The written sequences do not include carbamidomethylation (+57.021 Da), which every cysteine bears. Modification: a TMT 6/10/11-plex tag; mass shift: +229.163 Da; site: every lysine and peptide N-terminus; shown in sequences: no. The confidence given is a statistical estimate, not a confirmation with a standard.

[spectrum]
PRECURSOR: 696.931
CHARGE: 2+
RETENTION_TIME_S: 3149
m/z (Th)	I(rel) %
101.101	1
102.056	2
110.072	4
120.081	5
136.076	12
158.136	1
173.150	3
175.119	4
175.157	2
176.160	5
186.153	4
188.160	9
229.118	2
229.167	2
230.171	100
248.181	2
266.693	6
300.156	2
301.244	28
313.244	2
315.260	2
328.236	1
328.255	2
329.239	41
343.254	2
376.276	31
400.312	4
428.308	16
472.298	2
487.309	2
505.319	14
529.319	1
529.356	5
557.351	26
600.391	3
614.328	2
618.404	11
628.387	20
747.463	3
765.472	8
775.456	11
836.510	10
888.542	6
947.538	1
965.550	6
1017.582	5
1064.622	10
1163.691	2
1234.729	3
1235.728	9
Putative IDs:
  VVEAFLEK, 99%
Modifications: only the fixed ones; Theoretical neutral mass: 1391.8430 Da; Matched intensity: 81%; Bonds covered: 7 of 7; Source protein: Nesprin-1 (Syne1, Q6ZWR6); Order not shown by the fragments: none
Annotated peaks: 102.056: imm. E | 120.081: imm. F | 229.118: internal VE | 230.171: tag ion | 300.156: internal VEA | 301.244: a1 | 329.239: b1 | 376.276: y1 | 400.312: a2 | 428.308: b2 | 487.309: y2-H2O | 505.319: y2 | 529.356: a3 | 557.351: b3 | 600.391: y3-H2O | 618.404: y3 | 628.387: b4 | 747.463: y4-H2O | 765.472: y4 | 775.456: b5 | 836.510: y5 | 888.542: b6 | 947.538: y6-H2O | 965.550: y6 | 1017.582: b7 | 1064.622: y7

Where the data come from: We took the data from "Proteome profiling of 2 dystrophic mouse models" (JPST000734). Sample: Mus musculus. Sample conditions: strain: C57BL/6 background; material: tibialis anterior muscle; health: mixed: healthy and Duchenne muscular dystrophy models; time: 80 weeks of age; multiplexed genotypes: wild type, mdx, mdx52 (3 mice each); fraction: IEF fraction 57. Peptides were produced with trypsin as the protease. Run on Q Exactive, fragmented with HCD.